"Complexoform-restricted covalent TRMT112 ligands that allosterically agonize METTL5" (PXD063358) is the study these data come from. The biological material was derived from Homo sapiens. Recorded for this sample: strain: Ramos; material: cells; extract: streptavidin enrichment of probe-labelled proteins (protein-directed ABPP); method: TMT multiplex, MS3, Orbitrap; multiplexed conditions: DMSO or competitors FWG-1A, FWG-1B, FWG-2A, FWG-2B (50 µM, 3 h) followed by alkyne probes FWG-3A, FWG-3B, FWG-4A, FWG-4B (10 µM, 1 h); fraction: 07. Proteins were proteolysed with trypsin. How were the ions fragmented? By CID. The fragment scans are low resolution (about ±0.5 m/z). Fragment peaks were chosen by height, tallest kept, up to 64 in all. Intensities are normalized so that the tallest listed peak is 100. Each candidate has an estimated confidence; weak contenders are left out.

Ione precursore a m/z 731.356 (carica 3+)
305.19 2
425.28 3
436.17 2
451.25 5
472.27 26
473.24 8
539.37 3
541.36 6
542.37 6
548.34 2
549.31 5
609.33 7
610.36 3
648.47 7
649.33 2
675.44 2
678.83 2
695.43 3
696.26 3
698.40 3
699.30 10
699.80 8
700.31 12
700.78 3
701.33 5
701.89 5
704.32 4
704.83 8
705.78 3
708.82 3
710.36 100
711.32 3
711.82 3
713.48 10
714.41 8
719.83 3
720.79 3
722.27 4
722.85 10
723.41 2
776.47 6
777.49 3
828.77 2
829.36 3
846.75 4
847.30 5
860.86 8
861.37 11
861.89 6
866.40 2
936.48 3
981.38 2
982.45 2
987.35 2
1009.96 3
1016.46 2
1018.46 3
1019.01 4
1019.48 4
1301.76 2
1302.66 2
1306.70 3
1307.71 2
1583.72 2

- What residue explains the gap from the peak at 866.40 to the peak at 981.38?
  Observed 114.98, residue mass 115.03, matched to aspartate (D).

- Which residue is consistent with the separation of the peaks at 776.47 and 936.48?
  The peaks are 160.01 apart, matching cysteine (C) with carbamidomethylation with residue mass 160.03.

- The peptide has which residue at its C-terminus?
  Arginine [R].

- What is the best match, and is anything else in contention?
  [TMTpro]-MLVQC[Carbamidomethyl]M[Oxidation]QDQEHPSIR
Match confidence: 99%

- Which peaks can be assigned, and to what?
  y4 472.27; y5 609.33; y5^2 305.19; y7 866.40; y8 981.38; y11^2 708.82; b1 436.17; b2 549.31; b3 648.47; b4 776.47; b5 936.48; b10 1583.72; b11^2 861.37; y4 iso1 473.24; y5 iso1 610.36; b3 iso1 649.33; b4 iso1 777.49